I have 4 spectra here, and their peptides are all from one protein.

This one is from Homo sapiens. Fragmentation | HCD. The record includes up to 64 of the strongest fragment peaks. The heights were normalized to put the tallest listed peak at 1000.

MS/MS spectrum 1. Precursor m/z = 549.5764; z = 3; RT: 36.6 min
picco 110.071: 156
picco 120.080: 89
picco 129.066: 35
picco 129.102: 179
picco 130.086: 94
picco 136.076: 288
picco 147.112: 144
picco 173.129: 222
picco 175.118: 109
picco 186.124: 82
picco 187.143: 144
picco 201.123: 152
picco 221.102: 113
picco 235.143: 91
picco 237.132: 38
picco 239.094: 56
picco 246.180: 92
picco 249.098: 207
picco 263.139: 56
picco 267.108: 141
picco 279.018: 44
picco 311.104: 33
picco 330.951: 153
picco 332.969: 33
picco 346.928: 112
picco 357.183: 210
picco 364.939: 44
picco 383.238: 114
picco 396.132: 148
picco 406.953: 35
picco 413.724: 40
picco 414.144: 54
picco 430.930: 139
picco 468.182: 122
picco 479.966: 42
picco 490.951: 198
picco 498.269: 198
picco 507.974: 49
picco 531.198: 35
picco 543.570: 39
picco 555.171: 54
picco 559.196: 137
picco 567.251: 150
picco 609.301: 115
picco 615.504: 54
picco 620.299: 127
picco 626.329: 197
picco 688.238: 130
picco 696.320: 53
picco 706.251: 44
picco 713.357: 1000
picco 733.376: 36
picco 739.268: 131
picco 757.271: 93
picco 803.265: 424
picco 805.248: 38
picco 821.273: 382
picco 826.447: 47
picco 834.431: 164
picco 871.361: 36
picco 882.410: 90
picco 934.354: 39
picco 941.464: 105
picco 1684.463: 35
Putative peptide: EHM(ox)YEDISQDHVK
Match confidence: 0.99
Peak assignments: y1 +K (147.11) | y2 +V (246.18) | y3 +H (383.24) | y4 +D (498.27) | y5 +Q (626.33) | y6 +S (713.36) | y6^2 (357.18) | y7 +I (826.45) | y7^2 (413.72) | y8 +D (941.46) | b2 +EH (267.11) | b3 +M(ox) (414.14) | b5 +YE (706.25) | b6 +D (821.27) | b7 +I (934.35) | y1-H2O (129.10) | y1-NH3 (130.09) | y5-NH3 (609.30) | y6-NH3 (696.32) | b2-H2O (249.10) | b3-H2O (396.13) | b4-H2O (559.20) | b5-H2O (688.24) | b6-H2O (803.27) | precursor-H2O^3 (543.57) | IS-CO internal (173.13) | IS internal (201.12) | HV internal (237.13) | M(ox)Y internal (311.10) | SQDH internal (468.18) | M(ox)YED internal (555.17) | H immonium (110.07) | Y immonium (136.08)

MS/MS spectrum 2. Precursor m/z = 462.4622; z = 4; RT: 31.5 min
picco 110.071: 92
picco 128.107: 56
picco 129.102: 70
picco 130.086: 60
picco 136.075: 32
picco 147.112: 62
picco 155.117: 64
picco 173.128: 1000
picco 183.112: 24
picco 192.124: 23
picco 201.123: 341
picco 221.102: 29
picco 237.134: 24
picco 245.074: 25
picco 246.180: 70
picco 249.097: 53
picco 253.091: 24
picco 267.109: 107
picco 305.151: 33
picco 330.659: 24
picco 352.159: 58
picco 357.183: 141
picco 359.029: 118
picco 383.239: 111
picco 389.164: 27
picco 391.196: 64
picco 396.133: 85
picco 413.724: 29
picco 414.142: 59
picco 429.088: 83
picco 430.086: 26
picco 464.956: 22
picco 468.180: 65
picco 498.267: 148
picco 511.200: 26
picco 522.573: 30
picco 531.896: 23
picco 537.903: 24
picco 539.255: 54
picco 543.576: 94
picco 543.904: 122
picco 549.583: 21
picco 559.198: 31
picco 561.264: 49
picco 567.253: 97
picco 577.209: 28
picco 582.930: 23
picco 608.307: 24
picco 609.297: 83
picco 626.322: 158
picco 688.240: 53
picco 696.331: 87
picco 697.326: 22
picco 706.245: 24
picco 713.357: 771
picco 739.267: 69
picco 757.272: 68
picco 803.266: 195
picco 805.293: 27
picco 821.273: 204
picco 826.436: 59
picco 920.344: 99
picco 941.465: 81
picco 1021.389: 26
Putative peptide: TVEHM(ox)YEDISQDHVK
Match confidence: 0.99
Peak assignments: y1 +K (147.11) | y2 +V (246.18) | y3 +H (383.24) | y3^2 (192.12) | y4 +D (498.27) | y5 +Q (626.32) | y6 +S (713.36) | y6^2 (357.18) | y7 +I (826.44) | y7^2 (413.72) | y8 +D (941.47) | b2 +TV (201.12) | b6^2 (389.16) | b8 +ED (1021.39) | b8^2 (511.20) | y1-H2O (129.10) | y1-NH3 (130.09) | y5-H2O (608.31) | y5-NH3 (609.30) | y5-NH3^2 (305.15) | y6-NH3 (696.33) | b2-H2O (183.11) | a2 (173.13) | HV internal (237.13) | ED internal (245.07) | EH-H2O internal (249.10) | DH internal (253.09) | EH internal (267.11) | DHV internal (352.16) | EHM(ox)-H2O internal (396.13) | EHM(ox) internal (414.14) | SQDH internal (468.18) | EHM(ox)Y internal (577.21) | H immonium (110.07) | Y immonium (136.08)

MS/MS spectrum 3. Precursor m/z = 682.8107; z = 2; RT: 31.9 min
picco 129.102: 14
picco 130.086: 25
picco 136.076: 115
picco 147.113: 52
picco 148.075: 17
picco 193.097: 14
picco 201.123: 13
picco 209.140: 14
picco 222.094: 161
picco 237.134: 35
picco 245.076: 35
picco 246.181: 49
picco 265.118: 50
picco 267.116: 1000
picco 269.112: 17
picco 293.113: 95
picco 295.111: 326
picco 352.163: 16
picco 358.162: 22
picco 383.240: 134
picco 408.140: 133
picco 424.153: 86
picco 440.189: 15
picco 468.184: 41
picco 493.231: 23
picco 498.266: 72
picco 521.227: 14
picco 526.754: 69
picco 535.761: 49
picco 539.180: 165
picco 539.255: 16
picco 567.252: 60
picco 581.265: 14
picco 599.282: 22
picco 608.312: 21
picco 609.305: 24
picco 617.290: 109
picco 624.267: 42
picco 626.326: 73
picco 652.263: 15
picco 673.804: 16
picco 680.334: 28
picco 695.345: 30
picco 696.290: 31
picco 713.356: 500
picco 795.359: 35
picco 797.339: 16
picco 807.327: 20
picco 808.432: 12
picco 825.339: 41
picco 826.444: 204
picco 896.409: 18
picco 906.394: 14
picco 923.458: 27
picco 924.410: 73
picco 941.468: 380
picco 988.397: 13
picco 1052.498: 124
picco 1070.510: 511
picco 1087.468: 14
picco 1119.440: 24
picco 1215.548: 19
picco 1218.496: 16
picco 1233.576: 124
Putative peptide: MYEDISQDHVK
Match confidence: 0.99
Peak assignments: y1 +K (147.11) | y2 +V (246.18) | y3 +H (383.24) | y4 +D (498.27) | y5 +Q (626.33) | y6 +S (713.36) | y7 +I (826.44) | y8 +D (941.47) | y9 +E (1070.51) | y9^2 (535.76) | y10 +Y (1233.58) | y10^2 (617.29) | b2 +MY (295.11) | b3 +E (424.15) | b4 +D (539.18) | b5 +I (652.26) | b9 (1119.44) | y1-H2O (129.10) | y1-NH3 (130.09) | y5-H2O (608.31) | y6-H2O (695.35) | y7-H2O (808.43) | y8-H2O (923.46) | y9-H2O (1052.50) | y9-H2O^2 (526.75) | a2 (267.12) | a5 (624.27) | precursor-H2O^2 (673.80) | IS internal (201.12) | HV-CO internal (209.14) | HV internal (237.13) | ED internal (245.08) | YE-CO internal (265.12) | YE internal (293.11) | DHV internal (352.16) | EDI internal (358.16) | YED internal (408.14) | SQDH internal (468.18) | YEDI internal (521.23) | Y immonium (136.08)

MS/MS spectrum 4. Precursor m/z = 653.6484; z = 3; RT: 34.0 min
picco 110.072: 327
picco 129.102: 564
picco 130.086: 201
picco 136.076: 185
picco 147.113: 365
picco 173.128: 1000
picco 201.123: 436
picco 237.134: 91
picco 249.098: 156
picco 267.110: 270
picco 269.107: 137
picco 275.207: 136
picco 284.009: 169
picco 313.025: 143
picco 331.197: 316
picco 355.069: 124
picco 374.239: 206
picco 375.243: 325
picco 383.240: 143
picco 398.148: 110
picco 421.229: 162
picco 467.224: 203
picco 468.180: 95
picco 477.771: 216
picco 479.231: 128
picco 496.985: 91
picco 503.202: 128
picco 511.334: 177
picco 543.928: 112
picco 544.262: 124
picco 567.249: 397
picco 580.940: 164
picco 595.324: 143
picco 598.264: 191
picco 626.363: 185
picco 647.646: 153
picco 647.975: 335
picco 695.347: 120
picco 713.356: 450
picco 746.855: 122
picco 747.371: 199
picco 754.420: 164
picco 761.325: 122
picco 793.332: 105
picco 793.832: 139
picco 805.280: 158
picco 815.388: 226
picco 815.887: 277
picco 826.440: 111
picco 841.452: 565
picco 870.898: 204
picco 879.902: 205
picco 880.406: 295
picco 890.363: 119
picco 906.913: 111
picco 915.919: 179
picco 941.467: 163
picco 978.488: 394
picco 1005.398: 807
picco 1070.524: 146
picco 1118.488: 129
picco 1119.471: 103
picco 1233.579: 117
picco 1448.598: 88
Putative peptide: TVEHMYEDISQDHVKK
Match confidence: 0.99
Peak assignments: y1 +K (147.11) | y2 +K (275.21) | y4 +HV (511.33) | y5 +D (626.36) | y6 +Q (754.42) | y7 +S (841.45) | y7^2 (421.23) | y8^2 +I (477.77) | y12^2 (746.86) | y13^2 +H (815.39) | y13^3 (543.93) | y14^2 +E (879.90) | b2 +TV (201.12) | b4 +EH (467.22) | b5 +M (598.26) | b6 +Y (761.33) | b7 +E (890.36) | b8 +D (1005.40) | b8^2 (503.20) | b9 +I (1118.49) | b12 +SQD (1448.60) | b13^2 +H (793.33) | b15^2 +VK (906.91) | y1-H2O (129.10) | y1-NH3 (130.09) | y14-H2O^2 (870.90) | a2 (173.13) | precursor-H2O^3 (647.65) | precursor-NH3^3 (647.98) | HV internal (237.13) | EH-H2O internal (249.10) | EH internal (267.11) | HM internal (269.11) | EHM internal (398.15) | SQDH internal (468.18) | H immonium (110.07) | Y immonium (136.08) | y13^3+i (544.26) | b13^2+i (793.83) | y13^2+i (815.89) | y14^2+i (880.41)

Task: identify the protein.
Ubiquitin-like-conjugating enzyme ATG3 (ATG3, Q9NT62).

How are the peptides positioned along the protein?
TVEHMYEDISQDHVK (228-242), TVEHMYEDISQDHVKK (228-243), EHMYEDISQDHVK (230-242), MYEDISQDHVK (232-242).

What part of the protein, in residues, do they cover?
16 of 314 residues covered (5%).